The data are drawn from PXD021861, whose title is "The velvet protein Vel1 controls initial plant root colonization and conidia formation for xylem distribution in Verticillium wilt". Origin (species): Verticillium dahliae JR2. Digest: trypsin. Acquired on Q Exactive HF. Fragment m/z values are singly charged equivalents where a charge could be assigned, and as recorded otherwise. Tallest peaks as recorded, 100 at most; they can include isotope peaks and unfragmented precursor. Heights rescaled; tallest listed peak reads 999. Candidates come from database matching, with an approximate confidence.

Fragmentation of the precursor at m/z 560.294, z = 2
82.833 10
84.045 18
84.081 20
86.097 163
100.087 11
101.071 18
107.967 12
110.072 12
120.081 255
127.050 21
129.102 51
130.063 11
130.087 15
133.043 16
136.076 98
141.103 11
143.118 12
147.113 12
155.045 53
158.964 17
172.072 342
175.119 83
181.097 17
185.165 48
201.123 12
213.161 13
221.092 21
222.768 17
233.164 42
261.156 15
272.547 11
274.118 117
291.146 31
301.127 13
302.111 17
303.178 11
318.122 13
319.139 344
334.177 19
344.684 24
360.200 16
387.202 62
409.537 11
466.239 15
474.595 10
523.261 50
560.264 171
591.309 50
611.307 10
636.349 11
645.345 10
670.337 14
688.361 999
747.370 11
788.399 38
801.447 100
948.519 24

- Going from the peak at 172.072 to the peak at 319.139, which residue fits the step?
  gap=147.067; residue=phenylalanine (F); residue mass=147.068

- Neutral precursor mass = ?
  1118.573 Da, which is the difference m/z − 1.00728 multiplied by 2.

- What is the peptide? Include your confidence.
  GNFLPSTVER
Confidence: 0.99
Other possibilities: nothing close

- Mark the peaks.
  175.119: y1 | 591.309: y5 | 688.361: y6 | 344.684: y6²⁺ | 801.447: y7 | 948.519: y8 | 172.072: b2 | 319.139: b3 | 155.045: b2-NH3 | 301.127: b3-H2O | 302.111: b3-NH3 | 291.146: a3 | 201.123: internal-TV | 84.045: immonium E-H2O | 86.097: immonium L/I | 120.081: immonium F

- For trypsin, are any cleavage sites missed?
  It has none.

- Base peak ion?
  The identity of the m/z 688.361 peak is y6: the last 6 residues (PSTVER), charge 1+.

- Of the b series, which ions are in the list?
  b2 and b3.

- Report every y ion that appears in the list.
  y1, y5, y6, y7 and y8.